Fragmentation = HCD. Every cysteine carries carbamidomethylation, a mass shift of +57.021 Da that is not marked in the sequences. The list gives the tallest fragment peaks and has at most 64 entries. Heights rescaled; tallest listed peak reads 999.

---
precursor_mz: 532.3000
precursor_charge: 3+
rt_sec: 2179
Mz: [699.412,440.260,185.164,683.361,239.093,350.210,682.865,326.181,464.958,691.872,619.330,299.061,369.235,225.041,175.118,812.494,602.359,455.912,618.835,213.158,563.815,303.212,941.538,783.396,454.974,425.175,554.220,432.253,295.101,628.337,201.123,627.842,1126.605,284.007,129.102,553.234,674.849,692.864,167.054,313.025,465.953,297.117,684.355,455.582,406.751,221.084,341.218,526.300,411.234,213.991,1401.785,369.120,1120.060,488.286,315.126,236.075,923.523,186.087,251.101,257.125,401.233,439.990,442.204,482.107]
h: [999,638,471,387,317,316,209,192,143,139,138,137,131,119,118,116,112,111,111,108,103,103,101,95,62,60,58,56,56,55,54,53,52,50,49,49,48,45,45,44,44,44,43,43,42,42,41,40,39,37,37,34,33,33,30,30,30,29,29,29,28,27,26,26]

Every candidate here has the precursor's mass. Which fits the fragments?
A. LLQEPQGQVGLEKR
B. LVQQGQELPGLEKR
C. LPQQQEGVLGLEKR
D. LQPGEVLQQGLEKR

B - LVQQGQELPGLEKR. The number of matched b and y ions is 4 for A, 17 for B, 4 for C and 4 for D.

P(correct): 99%
Peak identities: y1 at 175.118, a2 at 185.164, internal QG at 186.087, b2 at 213.158, internal QQ at 257.125, internal GQE-H2O at 297.117, y2 at 303.212, internal GQE at 315.126, b3 at 341.218, y6 2+ at 350.210, y7 2+ at 406.751, y3 at 432.253, internal QQGQ at 442.204, b5 at 526.300, y10 2+ at 563.815, y5 at 602.359, y11-H2O 2+ at 618.835, y11-NH3 2+ at 619.330, y11 2+ at 627.842, y12-H2O 2+ at 682.865, y12-NH3 2+ at 683.361, y12 2+ at 691.872, y6 at 699.412, b7 at 783.396, y7 at 812.494, y8-H2O at 923.523, y8 at 941.538, y10 at 1126.605